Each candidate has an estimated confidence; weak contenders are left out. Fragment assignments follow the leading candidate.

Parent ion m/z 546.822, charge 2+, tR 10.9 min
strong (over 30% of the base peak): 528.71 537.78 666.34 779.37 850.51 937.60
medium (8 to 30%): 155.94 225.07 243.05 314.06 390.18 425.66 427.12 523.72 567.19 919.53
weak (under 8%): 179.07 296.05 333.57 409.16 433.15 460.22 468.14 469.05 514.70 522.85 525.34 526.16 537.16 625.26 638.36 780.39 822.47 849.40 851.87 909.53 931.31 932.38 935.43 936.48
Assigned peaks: 937.60: b6; 850.51: b5; 537.78: p-H2O 2+; 779.37: b4; 666.34: b3; 919.53: b6-H2O; 243.05: y2; 225.07: y2-H2O; 314.06: y3; 155.94: y1; 427.12: y4; 567.19: b2; 468.14: b1; 526.16: y5; 409.16: y4-H2O; 296.05: y3-H2O; 909.53: a6; 625.26: y6; 780.39: b4 isotope; 638.36: a3
Rank 1: [iTRAQ8plex]-YVVLASH
Conf.: 99%
Modified residues: an iTRAQ 8-plex tag on the N-terminus | Formula: C44[13C]7H81N12[15N]O13 | Bonds covered: 6 of 6 | Protein match: Phosphoglycerate kinase (PGK1, P00560) | Neutral mass: 1091.629 Da | Cleavage: one end was not made by the enzyme

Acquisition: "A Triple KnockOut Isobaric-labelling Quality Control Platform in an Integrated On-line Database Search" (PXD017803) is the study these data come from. This one is from Saccharomyces cerevisiae. The digest was prepared with trypsin. The method of fragmentation was CID. MS2 resolution: low (0.5 m/z tolerance).